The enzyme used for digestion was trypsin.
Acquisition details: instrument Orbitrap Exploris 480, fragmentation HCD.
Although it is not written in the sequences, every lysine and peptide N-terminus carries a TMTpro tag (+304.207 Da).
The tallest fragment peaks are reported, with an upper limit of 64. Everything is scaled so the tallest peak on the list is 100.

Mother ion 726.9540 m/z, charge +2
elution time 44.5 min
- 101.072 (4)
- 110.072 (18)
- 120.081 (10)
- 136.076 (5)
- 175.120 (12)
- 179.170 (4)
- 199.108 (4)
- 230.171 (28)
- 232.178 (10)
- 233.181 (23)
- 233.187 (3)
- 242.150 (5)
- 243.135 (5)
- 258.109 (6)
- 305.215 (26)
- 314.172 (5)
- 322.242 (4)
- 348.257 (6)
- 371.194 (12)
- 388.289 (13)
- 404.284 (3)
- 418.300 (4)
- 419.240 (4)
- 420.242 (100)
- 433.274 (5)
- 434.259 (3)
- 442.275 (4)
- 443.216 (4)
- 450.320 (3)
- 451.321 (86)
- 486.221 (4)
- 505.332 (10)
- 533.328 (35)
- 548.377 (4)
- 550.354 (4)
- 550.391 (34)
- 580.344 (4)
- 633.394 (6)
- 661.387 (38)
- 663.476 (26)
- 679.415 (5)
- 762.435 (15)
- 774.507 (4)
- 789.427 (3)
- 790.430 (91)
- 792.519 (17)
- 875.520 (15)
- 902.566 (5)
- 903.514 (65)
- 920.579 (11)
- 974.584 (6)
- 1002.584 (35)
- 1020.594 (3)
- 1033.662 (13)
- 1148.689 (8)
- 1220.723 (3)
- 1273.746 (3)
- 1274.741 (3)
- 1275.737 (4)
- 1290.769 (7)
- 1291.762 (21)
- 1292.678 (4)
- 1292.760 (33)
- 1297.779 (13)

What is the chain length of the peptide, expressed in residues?
Number of residues: 7.

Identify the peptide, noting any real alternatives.
DIQELVK - high, 99%

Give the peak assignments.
{"imm. Q": 101.072, "IQ internal": 242.150, "EL internal": 243.135, "QE internal": 258.109, "intact tag": 305.215, "IQE internal": 371.194, "b1": 420.242, "y1": 451.321, "a2": 505.332, "b2": 533.328, "y2": 550.391, "a3": 633.394, "b3": 661.387, "y3": 663.476, "a4": 762.435, "y4-H2O": 774.507, "b4": 790.430, "y4": 792.519, "a5": 875.520, "y5-H2O": 902.566, "b5": 903.514, "y5": 920.579, "a6": 974.584, "b6": 1002.584, "y6": 1033.662}

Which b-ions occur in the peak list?
b1, b2, b3, b4, b5 and b6.

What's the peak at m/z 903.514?
The signal at m/z 903.514 is annotated b5: the first 5 residues (DIQEL), charge 1+.

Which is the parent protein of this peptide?
Antigen-presenting glycoprotein CD1d1 (Cd1d1, P11609), residues 98 to 104 (not unique: other genes encoding it, 1).

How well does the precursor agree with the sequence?
A theoretical m/z of 726.9495 puts the error at +6.2 ppm.